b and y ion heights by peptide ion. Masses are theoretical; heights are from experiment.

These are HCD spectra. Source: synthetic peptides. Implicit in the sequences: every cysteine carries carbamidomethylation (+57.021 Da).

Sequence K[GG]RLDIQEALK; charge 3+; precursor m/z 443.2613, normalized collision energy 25
(147.113, 35) (y1);(260.197, 17) (y2);(294.671, 17) (y5^2);(314.182, 20) (b4^2);(331.234, 29) (y3);(351.213, 27) (y6^2);(370.724, 10) (b5^2);(399.246, 4) (b2);(434.754, 13) (b6^2);(460.277, 100) (y4)
(499.275, 15) (b7^2);(512.330, 2) (b3);(534.793, 13) (b8^2);(543.319, 7) (y9^2);(588.335, 98) (y5);(627.357, 39) (b4);(701.419, 26) (y6);(740.441, 13) (b5);(816.446, 7) (y7);(868.500, 4) (b6)
(1068.580, 5) (b8)

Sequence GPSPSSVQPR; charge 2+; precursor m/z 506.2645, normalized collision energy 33
(155.081, 41) (b2);(175.119, 13) (y1);(242.114, 35) (b3);(272.172, 16) (y2);(385.711, 97) (y7^2);(400.230, 10) (y3);(429.227, 7) (y8^2);(499.299, 7) (y4);(586.331, 24) (y5);(673.363, 31) (y6)
(770.416, 100) (y7);(857.448, 54) (y8)

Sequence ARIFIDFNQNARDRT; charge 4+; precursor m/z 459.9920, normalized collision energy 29
(120.066, 14) (y1);(228.146, 9) (b2);(244.653, 2) (b4^2);(276.167, 8) (y2);(341.230, 13) (b3);(366.691, 4) (y6^2);(374.520, 3) (y9^3);(391.194, 2) (y3);(430.720, 22) (y7^2);(487.742, 61) (y8^2)
(488.298, 83) (b4);(561.276, 72) (y9^2);(601.382, 12) (b5);(618.789, 100) (y10^2);(675.331, 7) (y11^2);(716.409, 25) (b6);(863.477, 1) (b7)

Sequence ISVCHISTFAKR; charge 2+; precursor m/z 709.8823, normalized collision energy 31
(175.119, 20) (y1);(201.123, 9) (b2);(300.192, 2) (b3);(303.214, 3) (y2);(374.251, 3) (y3);(460.222, 3) (b4);(480.275, 20) (y8^2);(521.319, 4) (y4);(560.290, 42) (y9^2);(597.281, 19) (b5)
(609.824, 23) (y10^2);(622.367, 7) (y5);(653.340, 40) (y11^2);(709.399, 100) (y6);(797.397, 2) (b7);(822.483, 41) (y7);(959.542, 37) (y8);(1045.514, 1) (b9);(1116.551, 2) (b10);(1119.573, 20) (y9)
(1218.641, 6) (y10);(1244.646, 3) (b11);(1305.673, 2) (y11)

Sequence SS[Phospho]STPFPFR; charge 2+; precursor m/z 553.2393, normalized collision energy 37
(175.119, 13) (y1);(255.038, 2) (b2);(322.187, 2) (y2);(332.184, 10) (y5^2);(419.240, 37) (y3);(566.309, 14) (y4);(663.361, 100) (y5);(764.409, 7) (y6);(851.441, 6) (y7)

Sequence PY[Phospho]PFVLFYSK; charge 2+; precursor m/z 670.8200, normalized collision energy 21
(147.113, 7) (y1);(234.145, 31) (y2);(341.090, 99) (b2);(397.208, 28) (y3);(544.277, 21) (y4);(622.294, 5) (y9^2);(657.361, 7) (y5);(684.279, 9) (b5);(797.363, 31) (b6);(944.432, 19) (b7)
(1000.550, 100) (y8);(1107.495, 23) (b8);(1194.527, 6) (b9)

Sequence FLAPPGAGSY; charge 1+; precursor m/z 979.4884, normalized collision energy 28
(551.246, 8) (y6);(583.324, 1) (b6);(648.299, 100) (y7);(654.361, 6) (b7);(711.382, 2) (b8);(719.336, 8) (y8);(798.414, 2) (b9)

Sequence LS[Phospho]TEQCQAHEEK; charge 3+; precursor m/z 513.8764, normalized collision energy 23
(147.113, 9) (y1);(276.155, 30) (y2);(281.090, 26) (b2);(307.151, 3) (y5^2);(405.198, 7) (y3);(451.195, 10) (y7^2);(511.180, 4) (b4);(515.225, 24) (y8^2);(542.257, 16) (y4);(579.746, 23) (y9^2)
(613.294, 16) (y5);(630.270, 100) (y10^2);(632.737, 16) (b10^2);(639.239, 5) (b5);(697.258, 5) (b11^2);(713.769, 88) (y11^2);(741.353, 7) (y6);(901.383, 6) (y7);(1029.442, 4) (y8)

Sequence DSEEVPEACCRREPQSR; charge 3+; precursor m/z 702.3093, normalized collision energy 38
(175.119, 56) (y1);(203.066, 56) (b2);(244.135, 2) (y4^2);(262.151, 8) (y2);(332.109, 69) (b3);(386.707, 8) (y6^2);(390.210, 2) (y3);(461.151, 73) (b4);(464.757, 4) (y7^2);(487.262, 87) (y4)
(544.773, 4) (y8^2);(560.220, 2) (b5);(616.305, 21) (y5);(624.788, 4) (y9^2);(660.306, 17) (y10^2);(724.828, 6) (y11^2);(772.406, 4) (y6);(773.354, 100) (y12^2);(822.888, 19) (y13^2);(887.410, 15) (y14^2)
(951.931, 6) (y15^2)

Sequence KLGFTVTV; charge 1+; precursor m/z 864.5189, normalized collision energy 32
(219.134, 15) (y2);(242.186, 5) (b2);(299.208, 9) (b3);(446.276, 36) (b4);(547.324, 38) (b5);(566.318, 2) (y5);(623.340, 3) (y6);(646.392, 100) (b6);(736.424, 4) (y7);(747.440, 44) (b7)

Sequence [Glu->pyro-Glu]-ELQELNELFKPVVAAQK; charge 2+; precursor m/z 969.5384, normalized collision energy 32
(147.113, 17) (y1);(225.123, 13) (b2);(275.171, 19) (y2);(346.208, 31) (y3);(353.182, 94) (b3);(417.246, 37) (y4);(482.225, 100) (b4);(516.314, 17) (y5);(595.309, 36) (b5);(615.382, 4) (y6)
(662.351, 2) (b11^2);(672.388, 5) (y12^2);(709.352, 9) (b6);(712.435, 62) (y7);(728.930, 7) (y13^2);(793.451, 5) (y14^2);(838.394, 61) (b7);(840.530, 21) (y8);(951.478, 10) (b8);(987.599, 24) (y9)
(1098.547, 4) (b9);(1100.683, 14) (y10);(1229.725, 9) (y11);(1323.694, 2) (b11);(1343.768, 19) (y12);(1422.763, 4) (b12);(1456.852, 4) (y13);(1663.905, 2) (b15)

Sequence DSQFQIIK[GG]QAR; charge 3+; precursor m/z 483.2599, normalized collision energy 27
(175.119, 12) (y1);(203.066, 26) (b2);(246.156, 19) (y2);(308.680, 45) (y4^2);(331.125, 13) (b3);(365.222, 62) (y5^2);(374.215, 58) (y3);(421.764, 28) (y6^2);(478.193, 12) (b4);(485.793, 9) (y7^2)
(559.327, 58) (y8^2);(606.252, 11) (b5);(616.353, 100) (y4);(623.357, 15) (y9^2);(666.873, 4) (y10^2);(719.336, 11) (b6);(729.437, 53) (y5);(832.420, 2) (b7);(842.521, 36) (y6);(970.579, 8) (y7)
(1117.648, 2) (y8)

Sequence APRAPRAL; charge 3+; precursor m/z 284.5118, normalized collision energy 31
(132.102, 14) (y1);(163.103, 6) (b3^2);(203.139, 4) (y2);(325.198, 33) (b3);(342.219, 23) (y6^2);(359.240, 12) (y3);(390.746, 100) (y7^2);(396.235, 5) (b4);(456.293, 30) (y4);(527.330, 47) (y5)

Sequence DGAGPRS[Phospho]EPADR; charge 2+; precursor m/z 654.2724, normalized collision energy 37
(173.056, 16) (b2);(175.119, 100) (y1);(244.093, 7) (b3);(458.236, 78) (y4);(587.278, 19) (y5);(596.759, 84) (y11^2);(721.266, 8) (b7);(1018.399, 14) (b10)